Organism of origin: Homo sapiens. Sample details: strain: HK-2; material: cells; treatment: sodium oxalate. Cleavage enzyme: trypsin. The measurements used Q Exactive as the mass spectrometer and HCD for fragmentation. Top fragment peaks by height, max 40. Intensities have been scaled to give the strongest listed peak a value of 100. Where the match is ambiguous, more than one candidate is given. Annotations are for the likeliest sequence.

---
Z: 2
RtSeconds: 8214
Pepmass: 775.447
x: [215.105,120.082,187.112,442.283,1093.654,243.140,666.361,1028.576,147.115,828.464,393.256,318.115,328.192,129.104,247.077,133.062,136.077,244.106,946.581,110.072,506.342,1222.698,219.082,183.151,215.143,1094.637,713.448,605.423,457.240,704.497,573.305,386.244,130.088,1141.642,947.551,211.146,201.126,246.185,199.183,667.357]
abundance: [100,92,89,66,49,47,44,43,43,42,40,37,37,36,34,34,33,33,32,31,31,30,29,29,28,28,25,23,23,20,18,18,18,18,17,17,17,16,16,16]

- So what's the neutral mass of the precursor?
  The neutral mass is 1548.879 Da, from (m/z − 1.00728) × 2.

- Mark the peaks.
  147.115,y1 +K
246.185,y2 +V
393.256,y3 +F
506.342,y4 +I
946.581,y8
1093.654,y9 +F
1222.698,y10 +E
215.105,b2 +DV
328.192,b3 +L
457.240,b4 +E
129.104,y1-H2O
130.088,y1-NH3
187.112,a2
120.082,imm F

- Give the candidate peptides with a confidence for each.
  DVLEFNQVVIFVK
Estimated probability: 0.99

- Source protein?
  Spliceosome RNA helicase DDX39B (DDX39B, Q13838), residues 283 to 295.

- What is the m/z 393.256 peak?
  The peak at m/z 393.256 is y3: the last 3 residues (FVK), charge 1+.

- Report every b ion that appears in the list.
  b2, b3 and b4.

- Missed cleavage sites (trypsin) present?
  The peptide contains none.